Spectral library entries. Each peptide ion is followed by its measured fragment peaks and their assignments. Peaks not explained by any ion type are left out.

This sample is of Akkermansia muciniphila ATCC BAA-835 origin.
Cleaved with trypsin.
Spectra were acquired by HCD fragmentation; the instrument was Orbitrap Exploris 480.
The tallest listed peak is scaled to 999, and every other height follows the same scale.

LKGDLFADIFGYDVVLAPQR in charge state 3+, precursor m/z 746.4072
101.071 280 <Q immonium>
120.081 901 <F immonium>
136.076 549 <Y immonium>
175.120 206 <y1>
199.108 168 <b4-NH3²⁺>
400.230 489 <y3>
471.269 657 <y4>
584.351 999 <y5>
683.418 686 <y6>
728.350 228 <b13²⁺>
740.728 138 <precursor-NH3³⁺>
782.479 182 <y7>
860.448 272 <b8>
903.477 134 <y16-H2O²⁺>
961.499 134 <y17-NH3²⁺>
973.537 294 <b9>
1117.594 182 <y10>
1120.593 155 <b10>
1177.622 137 <b11>
Confidence: high